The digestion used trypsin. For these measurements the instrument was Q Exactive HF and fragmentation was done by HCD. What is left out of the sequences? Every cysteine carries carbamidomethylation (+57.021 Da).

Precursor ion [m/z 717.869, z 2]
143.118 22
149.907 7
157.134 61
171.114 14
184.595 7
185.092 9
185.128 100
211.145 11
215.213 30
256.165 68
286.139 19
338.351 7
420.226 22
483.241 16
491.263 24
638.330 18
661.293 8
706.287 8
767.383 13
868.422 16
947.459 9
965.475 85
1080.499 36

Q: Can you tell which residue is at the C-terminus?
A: That is lysine (K).

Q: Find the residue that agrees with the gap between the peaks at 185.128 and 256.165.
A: They sit 71.037 apart, and that matches alanine (A) (residue mass 71.037).

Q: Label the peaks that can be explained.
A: 420.23 = y3 +CLK; 491.26 = y4 +A; 638.33 = y5 +F; 868.42 = y7 +TE; 965.48 = y8 +P; 483.24 = y8 2+; 1080.50 = y9 +D; 185.13 = b2 +AL; 256.17 = b3 +A; 947.46 = y8-H2O; 157.13 = a2; 143.12 = int(AV-CO); 171.11 = int(AV); 286.14 = int(AVD); 706.29 = int(PTEFAC)

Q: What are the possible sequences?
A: ALAVDPTEFACLK (0.99)

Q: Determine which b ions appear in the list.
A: b2 and b3.